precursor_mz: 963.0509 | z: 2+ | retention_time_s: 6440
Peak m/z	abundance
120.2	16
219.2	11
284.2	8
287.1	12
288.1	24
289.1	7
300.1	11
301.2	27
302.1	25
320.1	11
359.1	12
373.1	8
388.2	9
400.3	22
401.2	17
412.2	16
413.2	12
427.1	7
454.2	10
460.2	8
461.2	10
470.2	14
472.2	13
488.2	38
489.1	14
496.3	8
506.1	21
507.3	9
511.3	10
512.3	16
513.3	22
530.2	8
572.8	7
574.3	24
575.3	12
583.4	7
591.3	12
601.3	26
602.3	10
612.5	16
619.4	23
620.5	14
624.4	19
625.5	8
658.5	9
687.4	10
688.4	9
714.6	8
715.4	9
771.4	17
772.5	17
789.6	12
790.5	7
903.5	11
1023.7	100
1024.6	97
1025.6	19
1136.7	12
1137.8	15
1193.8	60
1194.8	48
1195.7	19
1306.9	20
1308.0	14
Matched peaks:
301.2 → y3
400.3 → y4
513.3 → y5
612.5 → y6
1023.7 → y9
512.3 → y9 2+
1136.7 → y10
1193.8 → y11
1306.9 → y12
219.2 → b2
320.1 → b3
506.1 → b5
619.4 → b6
789.6 → b8
284.2 → y3-NH3
496.3 → y5-NH3
488.2 → b5-H2O
601.3 → b6-H2O
714.6 → b7-H2O
771.4 → b8-H2O
591.3 → a6
489.1 → b5-H2O 13C
507.3 → b5 13C
602.3 → b6-H2O 13C
790.5 → b8 13C
1194.8 → y11 13C
1308.0 → y12 13C
Best candidate: FATADLIGLPWQVIVGPK [0.99]
Calculated monoisotopic mass: 1924.0822 Da; Mass error: +2.6 ppm; Share of listed intensity explained: 51%; Bonds covered: 11 of 17; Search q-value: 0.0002; Protein match: Proline--tRNA ligase (proS, A9W1L5); Location: 392-409; Organism: Methylorubrum extorquens; Neutral mass: 1924.087 Da; Residues whose order the peaks leave open: F1-A2, A4-D5, P10-Q12, G16-K18

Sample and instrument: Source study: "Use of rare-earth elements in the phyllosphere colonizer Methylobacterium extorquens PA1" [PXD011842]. This one is from Methylorubrum extorquens PA1. Recorded for this sample: strain: PA1; material: bacterial cells. Protease used: trypsin. Recorded with HCD fragmentation (instrument: Orbitrap Fusion). Expect fragment mass errors of up to 0.5 m/z.